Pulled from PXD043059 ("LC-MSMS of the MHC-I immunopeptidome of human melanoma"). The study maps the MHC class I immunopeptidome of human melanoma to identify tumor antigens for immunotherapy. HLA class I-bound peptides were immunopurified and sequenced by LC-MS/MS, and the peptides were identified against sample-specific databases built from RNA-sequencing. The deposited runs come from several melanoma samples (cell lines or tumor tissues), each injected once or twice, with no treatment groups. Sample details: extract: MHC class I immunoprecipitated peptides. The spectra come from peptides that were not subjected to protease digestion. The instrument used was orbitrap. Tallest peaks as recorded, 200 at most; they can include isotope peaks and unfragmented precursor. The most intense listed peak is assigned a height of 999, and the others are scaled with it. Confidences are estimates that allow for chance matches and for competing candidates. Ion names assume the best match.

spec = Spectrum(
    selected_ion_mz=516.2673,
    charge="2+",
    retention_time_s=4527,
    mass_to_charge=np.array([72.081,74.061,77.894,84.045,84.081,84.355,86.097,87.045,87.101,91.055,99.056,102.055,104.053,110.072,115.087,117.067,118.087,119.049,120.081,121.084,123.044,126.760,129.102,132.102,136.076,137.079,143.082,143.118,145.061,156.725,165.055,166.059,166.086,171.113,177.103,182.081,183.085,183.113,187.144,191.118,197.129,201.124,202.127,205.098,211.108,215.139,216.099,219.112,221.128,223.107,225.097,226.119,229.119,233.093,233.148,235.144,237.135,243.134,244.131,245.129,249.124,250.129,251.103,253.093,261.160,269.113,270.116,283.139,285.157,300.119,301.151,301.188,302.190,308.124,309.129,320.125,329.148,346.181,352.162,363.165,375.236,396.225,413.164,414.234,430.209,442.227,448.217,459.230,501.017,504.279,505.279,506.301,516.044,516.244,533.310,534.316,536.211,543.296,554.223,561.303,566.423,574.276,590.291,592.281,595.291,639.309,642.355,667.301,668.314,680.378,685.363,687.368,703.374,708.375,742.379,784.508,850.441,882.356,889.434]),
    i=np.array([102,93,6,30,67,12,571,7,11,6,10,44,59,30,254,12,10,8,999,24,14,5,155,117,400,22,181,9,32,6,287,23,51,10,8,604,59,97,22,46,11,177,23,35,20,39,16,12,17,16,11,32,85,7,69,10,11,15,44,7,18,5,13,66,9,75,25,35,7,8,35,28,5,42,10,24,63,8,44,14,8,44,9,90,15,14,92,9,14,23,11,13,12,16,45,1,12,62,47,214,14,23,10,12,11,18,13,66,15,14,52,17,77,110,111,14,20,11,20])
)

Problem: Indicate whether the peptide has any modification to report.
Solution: No modifications to list.

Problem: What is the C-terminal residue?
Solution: Tyrosine, i.e. Y.

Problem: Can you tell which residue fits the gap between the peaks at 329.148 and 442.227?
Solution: Between the peaks lies a gap of 113.079, matching leucine or isoleucine (L/I), for which the residue mass is 113.084.

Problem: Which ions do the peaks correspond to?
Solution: 182.081 [y1], 329.148 [y2], 442.227 [y3], 685.363 [y5], 742.379 [y6], 889.434 [y7], 143.082 [b2], 590.291 [b6], 703.374 [b7], 850.441 [b8], 668.314 [y5-NH3], 115.087 [a2], 177.103 [int(FG-CO)], 191.118 [int(AF-CO)], 205.098 [int(FG)], 219.112 [int(AF)], 261.160 [int(IF)], 301.151 [int(GDK)], 320.125 [int(FGD)], 414.234 [int(GDKI)], 448.217 [int(FGDK)], 504.279 [int(DKIF)], 84.081 [immonium K-NH3], 86.097 [immonium L/I], 120.081 [immonium F], 136.076 [immonium Y], 87.101 [immonium L/I+i], 121.084 [immonium F+i], 137.079 [immonium Y+i], 183.085 [y1+i], 505.279 [int(DKIF)+i]

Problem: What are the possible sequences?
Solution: AAFGDKIFY
Confidence in the match: 90%

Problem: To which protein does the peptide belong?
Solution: Kelch repeat and BTB domain-containing protein 2 (KBTBD2, Q8IY47), residues 465 to 473.

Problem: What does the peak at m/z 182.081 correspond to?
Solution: That peak, m/z 182.081, is y1: the last residue (Y), charge 1+.